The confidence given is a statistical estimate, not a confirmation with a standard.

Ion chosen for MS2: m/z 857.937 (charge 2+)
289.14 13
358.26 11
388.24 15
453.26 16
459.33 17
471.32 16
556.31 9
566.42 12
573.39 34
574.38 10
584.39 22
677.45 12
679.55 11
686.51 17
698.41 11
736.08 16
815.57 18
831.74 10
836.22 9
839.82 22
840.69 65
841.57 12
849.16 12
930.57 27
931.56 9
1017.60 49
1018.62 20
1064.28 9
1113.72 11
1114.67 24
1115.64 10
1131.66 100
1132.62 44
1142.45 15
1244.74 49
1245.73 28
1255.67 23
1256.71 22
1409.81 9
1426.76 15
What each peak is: 289.14 y2+ | 358.26 b3+ | 388.24 y3+ | 453.26 b4-H2O+ | 459.33 y4+ | 471.32 b4+ | 556.31 y5-NH3+ or a5+ | 566.42 b5-H2O+ | 573.39 y5+ | 574.38 y5+ isotope | 584.39 b5+ | 679.55 y12++ | 686.51 y6+ | 698.41 b6+ | 736.08 y13++ | 815.57 y7+ | 849.16 precursor-H2O++ | 930.57 y8+ | 931.56 y8+ isotope | 1017.60 y9+ | 1018.62 y9+ isotope | 1114.67 a10+ or y10-NH3+ | 1131.66 y10+ | 1132.62 y10+ isotope | 1244.74 y11+ | 1245.73 y11+ isotope | 1256.71 b11+ | 1409.81 b13-NH3+ | 1426.76 b13+
Best match: EDLLLNSDELNAVNR - almost certain
Modifications: none
Chemical formula: C71H119N21O28
Protein: Transcription termination factor Rho (rho, A0A1M5QG38)
Location: 509-523
Protein's organism: Butyrivibrio fibrisolvens
Neutral mass: 1713.859 Da
Residues the ladder does not order: E1-D2, N14-R15

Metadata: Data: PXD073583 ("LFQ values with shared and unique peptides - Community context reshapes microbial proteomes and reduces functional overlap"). Cell pellets sonicated, proteins separated by SDS-PAGE with in-gel digestion, or S-Trap plus basic pH reversed-phase fractionation for pairwise pellets; supernatants enriched with StrataClean beads then gel. C18 nanoLC, CID data-dependent MS/MS on LTQ Orbitrap, Velos Pro or Elite. Sample conditions: medium: YCFA medium. The proteins had been digested by trypsin. Fragmentation technique: CID. Expect fragment mass errors of up to 0.5 m/z.